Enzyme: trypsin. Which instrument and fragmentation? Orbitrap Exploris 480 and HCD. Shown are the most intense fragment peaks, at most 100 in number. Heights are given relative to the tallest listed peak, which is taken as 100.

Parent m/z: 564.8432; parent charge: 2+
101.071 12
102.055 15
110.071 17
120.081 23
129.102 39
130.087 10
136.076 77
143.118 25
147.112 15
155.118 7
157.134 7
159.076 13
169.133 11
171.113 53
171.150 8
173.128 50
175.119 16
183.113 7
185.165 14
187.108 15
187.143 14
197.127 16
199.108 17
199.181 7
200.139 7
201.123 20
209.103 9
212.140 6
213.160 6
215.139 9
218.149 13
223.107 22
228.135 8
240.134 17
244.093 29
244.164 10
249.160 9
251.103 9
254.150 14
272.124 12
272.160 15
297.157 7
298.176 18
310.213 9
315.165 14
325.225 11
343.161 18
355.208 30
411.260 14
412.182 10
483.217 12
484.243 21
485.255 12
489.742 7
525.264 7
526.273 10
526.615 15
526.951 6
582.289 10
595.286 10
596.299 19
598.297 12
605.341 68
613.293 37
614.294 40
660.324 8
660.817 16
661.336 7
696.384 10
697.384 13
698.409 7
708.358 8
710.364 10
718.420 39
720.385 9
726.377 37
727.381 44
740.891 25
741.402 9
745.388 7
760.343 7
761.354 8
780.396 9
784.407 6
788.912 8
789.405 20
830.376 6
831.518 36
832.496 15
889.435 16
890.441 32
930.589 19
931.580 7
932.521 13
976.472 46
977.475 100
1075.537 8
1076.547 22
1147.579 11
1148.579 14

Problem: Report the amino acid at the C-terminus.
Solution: Arginine, i.e. R.

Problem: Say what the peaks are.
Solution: 175.119 [y1 +R] | 605.341 [y5] | 718.420 [y6 +L] | 831.518 [y7 +L] | 930.589 [y8 +V] | 199.108 [b2 +TP] | 298.176 [b3 +V] | 411.260 [b4 +L] | 171.113 [a2] | 310.213 [internal PVL] | 136.076 [Y immonium]

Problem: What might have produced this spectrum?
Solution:
* TPVLLPYLGR (99%)